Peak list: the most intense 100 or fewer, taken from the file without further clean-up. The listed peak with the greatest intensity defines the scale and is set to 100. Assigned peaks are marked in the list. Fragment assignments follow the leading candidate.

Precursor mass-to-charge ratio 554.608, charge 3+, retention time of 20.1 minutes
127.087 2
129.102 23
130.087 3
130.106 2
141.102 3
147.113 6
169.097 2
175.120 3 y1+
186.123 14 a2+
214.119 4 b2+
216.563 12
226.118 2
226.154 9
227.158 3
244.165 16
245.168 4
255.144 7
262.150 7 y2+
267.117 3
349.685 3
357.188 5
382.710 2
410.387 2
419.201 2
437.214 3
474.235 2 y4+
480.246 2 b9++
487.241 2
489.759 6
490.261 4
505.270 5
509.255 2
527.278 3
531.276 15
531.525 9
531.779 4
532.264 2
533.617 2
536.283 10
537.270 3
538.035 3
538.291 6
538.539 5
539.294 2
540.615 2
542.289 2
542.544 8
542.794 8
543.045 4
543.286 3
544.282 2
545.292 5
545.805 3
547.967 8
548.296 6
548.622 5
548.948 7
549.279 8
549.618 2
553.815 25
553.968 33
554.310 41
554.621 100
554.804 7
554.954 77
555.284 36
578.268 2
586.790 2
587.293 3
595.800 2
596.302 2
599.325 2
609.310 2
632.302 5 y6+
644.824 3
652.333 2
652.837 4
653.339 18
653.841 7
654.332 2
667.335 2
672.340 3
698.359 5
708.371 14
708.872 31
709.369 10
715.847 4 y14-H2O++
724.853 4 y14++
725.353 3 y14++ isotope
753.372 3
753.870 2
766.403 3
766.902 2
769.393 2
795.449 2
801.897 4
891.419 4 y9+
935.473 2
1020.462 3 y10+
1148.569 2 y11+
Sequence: NVATQKETSATGPDSR
Estimated confidence: fairly high
Alternative assignments: none close
Modifications: none; Chemical formula: C66H112N22O28; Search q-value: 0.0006; Source protein: Selenocysteine insertion sequence-binding protein 2-like (Secisbp2l, Q6A098); Residues: 193-208; Taxon: Mus musculus; Measured neutral mass: 1660.802 Da

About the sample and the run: Species sampled: Mus musculus. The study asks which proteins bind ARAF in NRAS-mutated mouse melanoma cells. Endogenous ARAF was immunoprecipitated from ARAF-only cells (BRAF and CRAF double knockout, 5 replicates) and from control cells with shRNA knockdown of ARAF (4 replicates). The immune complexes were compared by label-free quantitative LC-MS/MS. The sample: strain: NRAS-mutated mouse melanoma cells; material: cultured melanoma cells; medium: HAM F-12 with 10% fetal bovine serum; extract: anti-ARAF immunoprecipitation, on-bead tryptic digest. The peptides result from digestion with trypsin. These are HCD spectra acquired on Q Exactive HF-X.